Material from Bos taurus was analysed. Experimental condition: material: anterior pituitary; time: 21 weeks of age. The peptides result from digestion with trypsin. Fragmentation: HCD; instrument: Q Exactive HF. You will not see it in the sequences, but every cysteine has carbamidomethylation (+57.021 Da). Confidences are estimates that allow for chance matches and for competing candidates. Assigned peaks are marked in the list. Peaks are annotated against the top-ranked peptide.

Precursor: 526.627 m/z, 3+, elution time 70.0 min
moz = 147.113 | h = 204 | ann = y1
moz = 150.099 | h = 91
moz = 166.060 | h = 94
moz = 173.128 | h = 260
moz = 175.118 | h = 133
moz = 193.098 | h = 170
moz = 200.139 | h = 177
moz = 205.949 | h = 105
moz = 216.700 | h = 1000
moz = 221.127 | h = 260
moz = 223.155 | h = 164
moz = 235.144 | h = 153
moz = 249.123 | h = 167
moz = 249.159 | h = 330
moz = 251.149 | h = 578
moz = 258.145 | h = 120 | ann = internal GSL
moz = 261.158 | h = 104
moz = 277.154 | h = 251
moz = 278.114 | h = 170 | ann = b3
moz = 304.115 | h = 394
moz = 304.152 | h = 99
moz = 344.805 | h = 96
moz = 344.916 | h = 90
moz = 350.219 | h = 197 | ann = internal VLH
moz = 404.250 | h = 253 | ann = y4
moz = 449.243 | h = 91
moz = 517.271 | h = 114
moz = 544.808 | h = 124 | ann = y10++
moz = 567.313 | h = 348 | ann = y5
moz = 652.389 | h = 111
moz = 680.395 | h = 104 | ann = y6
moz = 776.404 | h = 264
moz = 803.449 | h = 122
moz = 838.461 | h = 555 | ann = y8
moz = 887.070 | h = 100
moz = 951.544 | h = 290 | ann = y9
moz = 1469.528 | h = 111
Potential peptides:
1) GGYVLHIGTLYGSLK (confident)
Modified residues: none; Molecular formula: C74H116N18O20; Theoretical neutral mass: 1576.8613 Da; Share of listed intensity explained: 30%; Bonds covered: 8 of 14